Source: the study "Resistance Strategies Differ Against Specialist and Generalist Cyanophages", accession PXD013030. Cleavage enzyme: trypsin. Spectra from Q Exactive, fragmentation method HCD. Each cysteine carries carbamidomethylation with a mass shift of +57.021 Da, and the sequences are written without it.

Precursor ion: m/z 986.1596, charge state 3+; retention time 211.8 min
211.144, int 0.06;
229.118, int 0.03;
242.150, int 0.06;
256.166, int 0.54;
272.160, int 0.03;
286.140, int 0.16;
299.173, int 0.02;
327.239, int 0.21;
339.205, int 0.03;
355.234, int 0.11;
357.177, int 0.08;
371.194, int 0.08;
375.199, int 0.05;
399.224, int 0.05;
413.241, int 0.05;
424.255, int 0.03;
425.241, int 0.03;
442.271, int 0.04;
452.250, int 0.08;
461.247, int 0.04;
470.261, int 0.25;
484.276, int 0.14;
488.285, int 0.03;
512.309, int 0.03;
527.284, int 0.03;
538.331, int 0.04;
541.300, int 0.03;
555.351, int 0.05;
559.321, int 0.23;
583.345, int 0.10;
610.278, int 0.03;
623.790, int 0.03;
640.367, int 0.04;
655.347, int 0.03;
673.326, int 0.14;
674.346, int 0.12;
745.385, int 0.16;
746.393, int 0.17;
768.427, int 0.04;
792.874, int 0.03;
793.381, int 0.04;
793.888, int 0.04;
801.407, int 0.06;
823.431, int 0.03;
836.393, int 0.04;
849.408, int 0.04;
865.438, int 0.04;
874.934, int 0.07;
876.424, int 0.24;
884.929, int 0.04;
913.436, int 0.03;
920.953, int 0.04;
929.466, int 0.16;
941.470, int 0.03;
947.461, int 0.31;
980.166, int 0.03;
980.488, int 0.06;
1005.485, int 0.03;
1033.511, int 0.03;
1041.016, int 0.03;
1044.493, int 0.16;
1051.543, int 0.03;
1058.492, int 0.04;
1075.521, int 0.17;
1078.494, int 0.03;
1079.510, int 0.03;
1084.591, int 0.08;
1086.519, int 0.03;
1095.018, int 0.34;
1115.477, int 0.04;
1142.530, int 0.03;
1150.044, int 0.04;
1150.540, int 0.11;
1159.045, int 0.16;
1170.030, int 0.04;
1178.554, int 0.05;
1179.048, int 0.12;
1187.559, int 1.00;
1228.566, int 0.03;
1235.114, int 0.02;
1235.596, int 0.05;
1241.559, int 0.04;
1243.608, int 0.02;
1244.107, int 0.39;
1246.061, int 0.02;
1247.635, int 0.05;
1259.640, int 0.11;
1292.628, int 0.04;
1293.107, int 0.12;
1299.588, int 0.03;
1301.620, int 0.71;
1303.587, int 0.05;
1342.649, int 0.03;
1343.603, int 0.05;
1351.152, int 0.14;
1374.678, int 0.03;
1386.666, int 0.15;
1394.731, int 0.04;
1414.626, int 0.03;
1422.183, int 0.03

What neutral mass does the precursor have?
2955.457 Da, from (m/z − 1.00728) × 3.

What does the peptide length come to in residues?
28 residues.

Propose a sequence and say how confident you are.
#1 LAAVDLGQTDDQQRADALQAMADALAER | 90%

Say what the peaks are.
internal-DL = 229.118, internal-LQ = 242.150, b3 = 256.166, internal-AVD = 286.140, internal-LGQ = 299.173, a4 = 327.239, b4 = 355.234, internal-AAVD = 357.177, internal-ADAL = 371.194, y3 = 375.199, internal-AVDL = 399.224, b5-H2O = 452.250, b5 = 470.261, y4 = 488.285, a6 = 555.351, y5 = 559.321, b6 = 583.345, b7 = 640.367, y6 = 674.346, y7 = 745.385, b8 = 768.427, y15 2+ = 801.407, b16 2+ = 849.408, y16 2+ = 865.438, y8 = 876.424, b17 2+ = 884.929, y17-NH3 2+ = 920.953, y17 2+ = 929.466, b18 2+ = 941.470, y9 = 947.461, b20 2+ = 1041.016, y19 2+ = 1044.493, y10-NH3 = 1058.492, y10 = 1075.521, y20 2+ = 1095.018, y21-H2O 2+ = 1150.044, y21-NH3 2+ = 1150.540, y21 2+ = 1159.045, y22-H2O 2+ = 1178.554, y22-NH3 2+ = 1179.048, y22 2+ = 1187.559, y23-NH3 2+ = 1235.596, y23 2+ = 1244.107, y12 = 1259.640, y24-NH3 2+ = 1293.107, y24 2+ = 1301.620, y25 2+ = 1351.152, y13 = 1374.678, y26 2+ = 1386.666, y27 2+ = 1422.183

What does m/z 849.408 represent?
m/z 849.408 represents b16 2+, namely the first 16 residues (LAAVDLGQTDDQQRAD), charge 2+.

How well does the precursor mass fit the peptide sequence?
The calculated m/z is 986.1525, so the error is +7.2 ppm.

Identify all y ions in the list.
y3, y4, y5, y6, y7, y8, y9, y10, y12, y13, y15, y16, y17, y19, y20, y21, y22, y23, y24, y25, y26 and y27.

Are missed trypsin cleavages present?
No cut occurred after R14, so the count is 1.